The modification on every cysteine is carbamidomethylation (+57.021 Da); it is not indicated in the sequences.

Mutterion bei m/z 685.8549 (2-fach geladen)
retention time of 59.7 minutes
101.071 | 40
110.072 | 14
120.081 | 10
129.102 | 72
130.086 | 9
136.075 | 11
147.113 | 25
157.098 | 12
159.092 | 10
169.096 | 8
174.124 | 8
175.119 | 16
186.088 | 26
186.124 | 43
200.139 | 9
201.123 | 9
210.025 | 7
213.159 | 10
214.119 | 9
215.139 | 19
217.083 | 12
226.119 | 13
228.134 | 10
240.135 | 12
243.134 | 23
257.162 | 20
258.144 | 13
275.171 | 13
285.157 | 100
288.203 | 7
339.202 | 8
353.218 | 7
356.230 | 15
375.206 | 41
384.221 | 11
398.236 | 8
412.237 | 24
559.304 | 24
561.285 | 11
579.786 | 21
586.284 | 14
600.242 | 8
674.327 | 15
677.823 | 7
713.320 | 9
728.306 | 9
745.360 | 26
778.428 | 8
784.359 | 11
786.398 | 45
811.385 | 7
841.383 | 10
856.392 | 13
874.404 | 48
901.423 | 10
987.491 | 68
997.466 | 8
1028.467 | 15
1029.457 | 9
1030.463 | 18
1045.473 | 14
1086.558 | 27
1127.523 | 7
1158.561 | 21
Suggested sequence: VGQVLEADFHQK
Certainty: 0.99
Other possibilities: -
Modifications: none | Chemical formula: C61H95N17O19 | Calculated mass: 1369.6990 Da | Precursor error: -2.7 ppm | Explained intensity: 58% | Bonds covered: 10 of 11 | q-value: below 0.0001 | Source protein: Dolichyl-diphosphooligosaccharide--protein glycosyltransferase subunit 2 (DPMN_069810, A0A9D3YZQ2) | Measured neutral mass: 1369.695 Da
Annotation:
101.07,imm Q
110.07,imm H
120.08,imm F
129.10,a2+
130.09,y1-NH3+
147.11,y1+
157.10,b2+
186.09,internal-GQ
200.14,internal-QV-CO
213.16,internal-VL
215.14,internal-LE-CO
228.13,internal-QV
243.13,internal-LE
257.16,a3+
258.14,y2-NH3+
275.17,y2+
285.16,b3+
356.23,a4+
384.22,b4+
412.24,y3+
559.30,y4+
674.33,y5+
745.36,y6+
856.39,y7-H2O+
874.40,y7+
987.49,y8+
1086.56,y9+

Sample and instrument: The sample is from Dreissena rostriformis bugensis. Experimental condition: material: digestive gland. Proteolysis was carried out with trypsin. Acquired on Q Exactive HF-X.